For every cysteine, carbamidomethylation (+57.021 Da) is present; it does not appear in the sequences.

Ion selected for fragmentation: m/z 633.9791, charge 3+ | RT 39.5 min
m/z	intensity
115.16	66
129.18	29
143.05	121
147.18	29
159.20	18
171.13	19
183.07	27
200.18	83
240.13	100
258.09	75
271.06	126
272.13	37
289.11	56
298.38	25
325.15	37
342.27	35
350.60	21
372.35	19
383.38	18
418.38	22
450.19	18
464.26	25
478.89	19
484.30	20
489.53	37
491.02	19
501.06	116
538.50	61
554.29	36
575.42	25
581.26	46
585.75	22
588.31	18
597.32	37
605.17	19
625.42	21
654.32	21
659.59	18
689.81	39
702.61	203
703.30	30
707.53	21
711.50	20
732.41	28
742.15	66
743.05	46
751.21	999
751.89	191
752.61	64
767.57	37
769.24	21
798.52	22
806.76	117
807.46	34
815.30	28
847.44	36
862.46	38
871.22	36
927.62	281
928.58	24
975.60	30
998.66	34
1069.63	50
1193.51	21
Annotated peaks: 289.11 -> y2 +NR, 418.38 -> y3 +E, 588.31 -> y5 +GL, 732.41 -> y7 +GS, 847.44 -> y8 +D, 975.60 -> y9 +K, 1193.51 -> y11 +SM, 597.32 -> y11^2, 702.61 -> y13^2 +PL, 751.21 -> y14^2 +P, 501.06 -> y14^3, 143.05 -> b2 +AA, 707.53 -> b7, 806.76 -> b16^2, 271.06 -> y2-H2O, 115.16 -> a2
Rank 1: AAEQPPLSMKDGSGLENR (99%)
Modified residues: none
Molecular formula: C78H130N24O29S
Calculated mass: 1898.9156 Da
Neutral mass: 1898.915 Da
Termini: one end was not made by the enzyme

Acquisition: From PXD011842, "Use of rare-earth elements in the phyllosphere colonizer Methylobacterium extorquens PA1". The sample was obtained from Methylorubrum extorquens PA1. Enzyme used for proteolysis: trypsin. Acquired on Orbitrap Fusion with HCD. Fragments were measured at unit resolution, so match them within 0.5 m/z.